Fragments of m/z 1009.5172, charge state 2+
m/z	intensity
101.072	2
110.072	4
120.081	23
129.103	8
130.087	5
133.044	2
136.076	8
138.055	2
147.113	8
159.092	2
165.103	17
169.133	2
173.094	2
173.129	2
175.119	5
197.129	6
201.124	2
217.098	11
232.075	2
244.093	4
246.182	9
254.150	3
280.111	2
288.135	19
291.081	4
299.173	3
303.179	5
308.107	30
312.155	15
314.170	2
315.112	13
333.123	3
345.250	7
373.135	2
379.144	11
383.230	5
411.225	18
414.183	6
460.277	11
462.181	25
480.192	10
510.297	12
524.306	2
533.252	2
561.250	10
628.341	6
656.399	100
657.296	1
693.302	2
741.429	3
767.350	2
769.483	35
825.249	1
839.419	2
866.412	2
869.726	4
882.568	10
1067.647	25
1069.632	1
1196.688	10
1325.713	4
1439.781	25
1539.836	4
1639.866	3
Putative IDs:
1) FC[+57.0215]ATVNEEGQILPVDVVK - 0.99
Molecular formula: C89H144N22O29S
Matched intensity: 78%
From protein: Dynein heavy chain, putative (Tb03.27F10.490, Q57WX6)
Organism: Trypanosoma brucei
Order not fixed by the main ion series: F1-C2, G9-Q10, P13-V14
Peak labels:
101.072 imm(Q)
120.081 imm(F)
129.103 y1-H2O
130.087 y1-NH3
133.044 imm(C(cam))
147.113 y1
169.133 int(PV-CO)
173.094 int(AT)
173.129 int(TV-CO)
197.129 int(PV)
201.124 int(TV)
232.075 int(C[+57.0215]A)
244.093 int(NE)
246.182 y2
280.111 a2
299.173 int(GQI)
308.107 b2
312.155 int(PVD)
314.170 int(VDV)
315.112 int(C[+57.0215]AT-H2O)
333.123 int(C[+57.0215]AT)
345.250 y3
373.135 int(NEE)
379.144 b3
411.225 int(PVDV)
460.277 y4
462.181 b4-H2O
480.192 b4
510.297 int(PVDVV)
561.250 b5-H2O
656.399 y6
693.302 b6
769.483 y7
882.568 y8
1067.647 y10
1196.688 y11
1439.781 y13

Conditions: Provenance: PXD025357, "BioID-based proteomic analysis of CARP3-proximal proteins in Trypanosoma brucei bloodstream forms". Source organism: Trypanosoma brucei. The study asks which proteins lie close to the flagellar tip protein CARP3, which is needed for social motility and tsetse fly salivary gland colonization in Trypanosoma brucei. Digest: trypsin. Which instrument? Q Exactive. Peaks come from MaxQuant's processed lists, in which most multiply charged fragments are given as 1+.